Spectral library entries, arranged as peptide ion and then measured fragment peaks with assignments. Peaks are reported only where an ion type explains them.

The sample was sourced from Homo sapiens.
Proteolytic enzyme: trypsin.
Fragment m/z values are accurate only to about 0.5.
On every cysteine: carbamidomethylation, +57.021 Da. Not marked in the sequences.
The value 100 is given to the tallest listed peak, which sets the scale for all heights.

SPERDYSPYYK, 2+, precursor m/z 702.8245
129.12 ... 58 y1-H2O, 136.09 ... 93 imm. Y, 147.07 ... 73 y1,
286.06 ... 15 a3, 292.16 ... 15 y2-H2O, 310.13 ... 100 y2,
418.10 ... 13 b7++, 456.10 ... 19 y3-NH3, 466.62 ... 31 b8++,
473.17 ... 13 y3, 570.15 ... 38 y4, 571.24 ... 14 y4 isotope,
585.18 ... 17 b5, 748.20 ... 13 b6, 817.22 ... 26 b7-H2O,
835.32 ... 79 b7, 836.33 ... 33 b7 isotope, 1095.38 ... 92 b9,
1096.38 ... 71 b9 isotope, 1230.44 ... 23 a10, 1258.43 ... 32 b10,
1259.42 ... 30 b10 isotope
Posterior probability: 99%